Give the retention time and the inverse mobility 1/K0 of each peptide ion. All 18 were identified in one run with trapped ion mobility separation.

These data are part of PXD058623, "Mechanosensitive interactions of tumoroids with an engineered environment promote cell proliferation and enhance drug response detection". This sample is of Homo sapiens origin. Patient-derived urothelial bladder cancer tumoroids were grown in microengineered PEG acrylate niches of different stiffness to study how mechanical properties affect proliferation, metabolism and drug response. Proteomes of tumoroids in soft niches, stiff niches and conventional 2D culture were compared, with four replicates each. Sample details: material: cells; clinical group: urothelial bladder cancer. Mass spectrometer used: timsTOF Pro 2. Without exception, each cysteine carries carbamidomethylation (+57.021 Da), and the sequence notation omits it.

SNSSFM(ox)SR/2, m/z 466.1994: 6.6 min, 1/K0 0.760
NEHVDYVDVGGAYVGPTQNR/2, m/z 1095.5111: 23.3 min, 1/K0 1.152
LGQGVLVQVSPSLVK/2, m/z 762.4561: 32.9 min, 1/K0 1.035
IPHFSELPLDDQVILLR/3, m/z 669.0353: 39.1 min, 1/K0 0.862
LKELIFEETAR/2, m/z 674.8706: 25.0 min, 1/K0 0.980
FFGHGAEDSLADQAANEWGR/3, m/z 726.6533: 30.2 min, 1/K0 0.950
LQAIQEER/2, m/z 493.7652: 13.6 min, 1/K0 0.824
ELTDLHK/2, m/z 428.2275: 7.4 min, 1/K0 0.757
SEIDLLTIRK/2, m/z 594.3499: 27.1 min, 1/K0 0.894
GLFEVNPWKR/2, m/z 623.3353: 30.6 min, 1/K0 0.926
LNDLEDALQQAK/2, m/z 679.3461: 28.1 min, 1/K0 0.965
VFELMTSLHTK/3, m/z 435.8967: 29.2 min, 1/K0 0.766
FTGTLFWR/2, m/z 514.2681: 34.7 min, 1/K0 0.815
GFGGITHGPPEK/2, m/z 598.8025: 13.1 min, 1/K0 0.914
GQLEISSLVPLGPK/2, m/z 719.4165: 37.2 min, 1/K0 1.010
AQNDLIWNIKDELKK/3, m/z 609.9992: 30.4 min, 1/K0 0.838
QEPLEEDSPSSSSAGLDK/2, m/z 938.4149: 16.5 min, 1/K0 1.079
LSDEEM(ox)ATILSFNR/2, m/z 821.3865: 31.4 min, 1/K0 1.014